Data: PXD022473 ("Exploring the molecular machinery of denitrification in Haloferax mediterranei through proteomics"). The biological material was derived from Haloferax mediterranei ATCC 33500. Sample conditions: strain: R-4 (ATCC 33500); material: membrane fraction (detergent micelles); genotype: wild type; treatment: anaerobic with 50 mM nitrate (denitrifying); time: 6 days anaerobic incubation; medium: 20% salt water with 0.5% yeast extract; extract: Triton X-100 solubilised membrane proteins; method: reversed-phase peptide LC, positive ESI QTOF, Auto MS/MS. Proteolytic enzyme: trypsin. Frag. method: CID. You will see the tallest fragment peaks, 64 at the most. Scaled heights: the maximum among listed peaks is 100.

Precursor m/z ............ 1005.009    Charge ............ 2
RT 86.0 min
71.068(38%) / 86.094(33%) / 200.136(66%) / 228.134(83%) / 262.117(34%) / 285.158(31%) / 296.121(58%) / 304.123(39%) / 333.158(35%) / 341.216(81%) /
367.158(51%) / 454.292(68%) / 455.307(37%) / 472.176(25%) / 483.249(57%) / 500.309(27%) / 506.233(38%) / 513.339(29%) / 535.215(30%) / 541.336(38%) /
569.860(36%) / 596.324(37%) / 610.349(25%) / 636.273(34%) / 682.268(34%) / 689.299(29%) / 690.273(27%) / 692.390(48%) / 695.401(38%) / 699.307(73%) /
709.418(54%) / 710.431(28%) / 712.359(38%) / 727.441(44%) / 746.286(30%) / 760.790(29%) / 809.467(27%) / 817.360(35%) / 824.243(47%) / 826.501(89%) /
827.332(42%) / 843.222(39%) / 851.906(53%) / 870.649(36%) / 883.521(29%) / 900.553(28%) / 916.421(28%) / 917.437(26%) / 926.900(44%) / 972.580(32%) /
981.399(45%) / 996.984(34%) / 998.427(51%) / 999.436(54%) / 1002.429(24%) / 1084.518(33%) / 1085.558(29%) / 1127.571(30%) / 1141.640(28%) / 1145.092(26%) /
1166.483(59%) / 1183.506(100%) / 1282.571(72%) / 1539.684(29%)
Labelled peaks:
86.094: L/I immonium
296.121: y2
341.216: b3
367.158: y3
454.292: b4
513.339: a5
535.215: y5-NH3
541.336: b5
610.349: b6-H2O
682.268: y6-NH3
699.307: y6
709.418: b7-H2O
727.441: b7
809.467: b8-NH3
826.501: b8
883.521: b9
981.399: y9-NH3
998.427: y9
999.436: y9 isotope
1166.483: y11-NH3
1183.506: y11
1282.571: y12
Putative peptide: LINISSVVGQQGNFGQANY
Chance of being right: 0.99
Mods: none
Chemical formula: C88H137N25O29
Calculated mass: 2008.0014 Da
Precursor neutral mass: 2008.003 Da
Specificity: one end was not made by the enzyme